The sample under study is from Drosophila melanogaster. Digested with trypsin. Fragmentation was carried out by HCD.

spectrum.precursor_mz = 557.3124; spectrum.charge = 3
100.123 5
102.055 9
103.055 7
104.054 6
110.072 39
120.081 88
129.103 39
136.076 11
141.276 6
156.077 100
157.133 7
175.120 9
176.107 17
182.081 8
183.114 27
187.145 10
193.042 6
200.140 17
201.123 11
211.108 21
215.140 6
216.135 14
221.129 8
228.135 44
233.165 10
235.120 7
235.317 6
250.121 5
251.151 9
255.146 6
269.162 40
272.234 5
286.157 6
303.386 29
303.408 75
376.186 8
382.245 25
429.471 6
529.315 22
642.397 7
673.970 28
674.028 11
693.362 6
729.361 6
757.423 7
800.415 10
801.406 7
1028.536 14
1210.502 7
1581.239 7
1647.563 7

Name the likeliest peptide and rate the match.
* LNLSKEDLDLFILH - high, 99%

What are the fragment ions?
y1 = 156.077; imm(F) = 120.081; b2 = 228.135; y2 = 269.162; imm(H) = 110.072; int LS-H2O = 183.114; y3 = 382.245; y4 = 529.315; b2-NH3 = 211.108; a2 = 200.140; b9 = 1028.536; int SK = 216.135; int LS = 201.123; b7 = 800.415; imm(E) = 102.055; y2-H2O = 251.151; int DLF = 376.186; y5 = 642.397; y6 = 757.423

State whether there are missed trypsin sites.
Missed sites: 1, after K5.

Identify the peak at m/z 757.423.
m/z 757.423, ion y6, the last 6 residues (DLFILH), charge 1+.

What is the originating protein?
MICOS complex subunit Mic60 (Mitofilin, P91928), residues 381 to 394.

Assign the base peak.
What appears at m/z 156.077 is y1, namely the last residue (H), charge 1+.